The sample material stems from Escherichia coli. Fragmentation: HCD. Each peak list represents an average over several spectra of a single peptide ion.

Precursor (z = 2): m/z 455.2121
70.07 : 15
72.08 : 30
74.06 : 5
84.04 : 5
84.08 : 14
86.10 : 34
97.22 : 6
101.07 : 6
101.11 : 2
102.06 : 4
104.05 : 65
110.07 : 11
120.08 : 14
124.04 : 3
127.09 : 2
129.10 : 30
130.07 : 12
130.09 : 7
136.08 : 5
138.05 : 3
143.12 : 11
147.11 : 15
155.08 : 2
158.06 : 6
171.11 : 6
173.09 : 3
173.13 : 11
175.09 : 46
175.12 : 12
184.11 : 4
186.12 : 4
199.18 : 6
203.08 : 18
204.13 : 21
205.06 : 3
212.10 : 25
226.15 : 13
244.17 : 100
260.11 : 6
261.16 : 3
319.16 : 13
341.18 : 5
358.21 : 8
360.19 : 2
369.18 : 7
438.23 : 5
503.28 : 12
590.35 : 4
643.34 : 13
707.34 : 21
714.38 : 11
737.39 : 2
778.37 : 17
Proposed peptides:
* MAGM(ox)AIDGK, 99%
Modified residues: oxidation on M4 | Elemental formula: C36H64N10O13S2 | Calculated mass: 908.4096 Da | Explained intensity: 49% | Taxon: Escherichia coli
Matched peaks: {"84.08": "imm K-NH3", "86.10": "imm L/I", "101.11": "imm K", "104.05": "imm M", "129.10": "y1-H2O", "130.09": "y1-NH3", "147.11": "y1", "175.09": "a2", "186.12": "y2-H2O", "203.08": "b2", "204.13": "y2", "260.11": "b3", "319.16": "y3", "503.28": "y5", "643.34": "y7-CH4SO", "707.34": "y7", "714.38": "y8-CH4SO", "778.37": "y8"}